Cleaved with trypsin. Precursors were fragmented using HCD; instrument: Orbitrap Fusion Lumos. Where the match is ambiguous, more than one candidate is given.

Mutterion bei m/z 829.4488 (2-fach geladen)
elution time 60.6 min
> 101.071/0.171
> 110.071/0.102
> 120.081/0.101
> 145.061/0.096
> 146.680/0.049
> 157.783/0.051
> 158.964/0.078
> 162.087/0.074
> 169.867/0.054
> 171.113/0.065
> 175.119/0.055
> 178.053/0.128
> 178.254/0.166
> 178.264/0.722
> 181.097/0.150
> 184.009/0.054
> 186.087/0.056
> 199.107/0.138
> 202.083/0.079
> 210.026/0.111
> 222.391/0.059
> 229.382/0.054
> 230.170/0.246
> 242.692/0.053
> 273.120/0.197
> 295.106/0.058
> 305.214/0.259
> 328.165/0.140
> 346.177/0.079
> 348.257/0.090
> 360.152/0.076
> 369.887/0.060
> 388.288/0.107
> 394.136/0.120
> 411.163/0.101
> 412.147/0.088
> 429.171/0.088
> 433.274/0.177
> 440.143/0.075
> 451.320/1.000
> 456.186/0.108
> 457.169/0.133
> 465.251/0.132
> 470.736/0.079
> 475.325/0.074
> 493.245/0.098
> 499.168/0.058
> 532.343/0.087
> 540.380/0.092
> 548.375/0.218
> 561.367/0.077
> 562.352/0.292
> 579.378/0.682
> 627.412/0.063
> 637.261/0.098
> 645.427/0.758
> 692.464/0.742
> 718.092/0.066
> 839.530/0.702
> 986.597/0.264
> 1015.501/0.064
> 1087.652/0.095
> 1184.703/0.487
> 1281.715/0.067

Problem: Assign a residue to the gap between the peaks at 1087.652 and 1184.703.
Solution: The gap equals 97.051 and corresponds to proline (P), which has a residue mass of 97.053.

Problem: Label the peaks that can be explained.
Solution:
451.320	y1 +K[TMTpro]
579.378	y2 +Q
692.464	y3 +L
839.530	y4 +F
986.597	y5 +F
1087.652	y6 +T
1184.703	y7 +P
145.061	b2 +SG
273.120	b3 +Q
360.152	b4 +S
561.367	y2-H2O
562.352	y2-NH3
1281.715	y8-NH3
456.186	b5-H2O
457.169	b5-NH3
171.113	PT-CO internal
181.097	PT-H2O internal
186.087	GQ internal
199.107	PT internal
202.083	SN internal
328.165	PTF-H2O internal
346.177	PTF internal
493.245	PTFF internal
101.071	Imm-Q
120.081	Imm-F
305.214	tag ion

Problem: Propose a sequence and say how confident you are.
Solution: {"SGQSNPTFFLQK[TMTpro]": "99%"}

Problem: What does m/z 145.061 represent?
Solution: The m/z 145.061 peak is b2, meaning the first 2 residues (SG), charge 1+.

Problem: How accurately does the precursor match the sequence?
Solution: The computed m/z is 829.4471; the error is therefore +2.1 ppm.

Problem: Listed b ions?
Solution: b2, b3 and b4.